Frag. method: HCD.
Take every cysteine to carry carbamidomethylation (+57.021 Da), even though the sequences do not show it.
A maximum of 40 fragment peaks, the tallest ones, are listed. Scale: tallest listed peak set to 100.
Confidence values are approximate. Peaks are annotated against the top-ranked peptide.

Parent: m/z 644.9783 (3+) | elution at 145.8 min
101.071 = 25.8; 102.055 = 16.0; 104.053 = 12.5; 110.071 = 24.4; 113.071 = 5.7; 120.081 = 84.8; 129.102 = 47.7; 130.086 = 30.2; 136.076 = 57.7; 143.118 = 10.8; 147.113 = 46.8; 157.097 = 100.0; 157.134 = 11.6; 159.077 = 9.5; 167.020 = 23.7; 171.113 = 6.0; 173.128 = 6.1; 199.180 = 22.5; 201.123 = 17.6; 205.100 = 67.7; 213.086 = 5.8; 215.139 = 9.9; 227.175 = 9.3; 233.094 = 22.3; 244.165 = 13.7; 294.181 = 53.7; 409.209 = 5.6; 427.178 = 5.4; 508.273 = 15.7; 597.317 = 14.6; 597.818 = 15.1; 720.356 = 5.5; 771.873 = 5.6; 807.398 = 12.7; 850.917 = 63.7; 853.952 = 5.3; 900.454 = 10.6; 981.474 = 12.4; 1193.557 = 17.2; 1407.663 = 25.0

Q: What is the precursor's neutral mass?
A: A neutral mass of 1931.913 Da follows from (m/z − 1.00728) × 3.

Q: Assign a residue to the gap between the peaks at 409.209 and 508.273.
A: With a residue mass of 99.068, valine (V) matches the gap of 99.064.

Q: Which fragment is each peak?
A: F immonium = 120.08; a2 = 205.10; y15²⁺ = 850.92; y2 = 294.18; y1-H2O = 129.10; y1 = 147.11; y1-NH3 = 130.09; b2 = 233.09; y4 = 508.27; y10²⁺ 13C = 597.82; y10²⁺ = 597.32; y14²⁺ = 807.40; M immonium = 104.05; int(VA-CO) = 143.12; int(SA) = 159.08; int(VA) = 171.11; int(PD) = 213.09; y13²⁺ = 771.87; y3 = 409.21; y6 = 720.36; int(PDVD) = 427.18

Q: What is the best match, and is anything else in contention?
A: TMSASFDFRVAPDVDFK
Conf.: 0.99

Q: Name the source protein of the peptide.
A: Aminoacylase-1 (ACY1, Q03154), residues 268 to 284.

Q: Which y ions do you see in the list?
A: y1, y2, y3, y4, y6, y10, y13, y14 and y15.

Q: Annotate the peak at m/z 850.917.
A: The ion y15²⁺ gives the peak at m/z 850.917; it corresponds to the last 15 residues (SASFDFRVAPDVDFK), charge 2+.

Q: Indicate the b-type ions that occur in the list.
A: b2.